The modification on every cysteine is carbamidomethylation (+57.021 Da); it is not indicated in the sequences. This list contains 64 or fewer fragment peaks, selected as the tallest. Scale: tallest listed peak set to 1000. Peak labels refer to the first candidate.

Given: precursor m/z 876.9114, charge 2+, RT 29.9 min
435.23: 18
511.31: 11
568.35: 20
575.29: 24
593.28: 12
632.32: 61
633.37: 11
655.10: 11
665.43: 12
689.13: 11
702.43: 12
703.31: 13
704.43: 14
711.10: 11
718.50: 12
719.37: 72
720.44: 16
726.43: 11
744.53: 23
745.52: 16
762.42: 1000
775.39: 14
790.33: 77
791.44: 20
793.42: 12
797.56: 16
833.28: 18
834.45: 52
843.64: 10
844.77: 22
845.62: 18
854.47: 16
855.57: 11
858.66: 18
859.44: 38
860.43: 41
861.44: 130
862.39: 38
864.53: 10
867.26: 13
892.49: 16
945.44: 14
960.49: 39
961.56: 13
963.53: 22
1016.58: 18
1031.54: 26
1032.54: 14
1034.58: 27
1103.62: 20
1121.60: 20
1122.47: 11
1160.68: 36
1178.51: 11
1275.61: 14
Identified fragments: 632.32 is y6, 719.37 is y7, 790.33 is y8, 861.44 is y9, 960.49 is y10, 1031.54 is y11, 963.53 is b10, 1034.58 is b11, 1121.60 is b12, 633.37 is y6 isotope, 720.44 is y7 isotope, 791.44 is y8 isotope, 862.39 is y9 isotope, 961.56 is y10 isotope, 1032.54 is y11 isotope, 1122.47 is b12 isotope
Peptide: YGGSLDEAVAASGPGVM[Oxidation]R [very strong]
Elemental formula: C73H117N21O27S
Calculated monoisotopic mass: 1751.8148 Da
Mass error: -3.8 ppm
Share of listed intensity explained: 26%
Cleavages seen: 6 of 17
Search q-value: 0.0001
Protein match: Dihydrolipoamide acetyltransferase, putative (Tb10.70.5380, Q38C09)
Protein positions: 137-154
Neutral mass: 1751.808 Da
Stretches of unproven order: Y1-E7, G13-R18

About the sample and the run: The sample comes from Trypanosoma brucei brucei TREU927. Conditions of this sample: strain: TREU927; material: affinity-purified mitoribosomal small subunit assembly intermediate. Proteins were digested with trypsin. Acquired on LTQ Orbitrap Elite. MS2 resolution: low (0.5 m/z tolerance).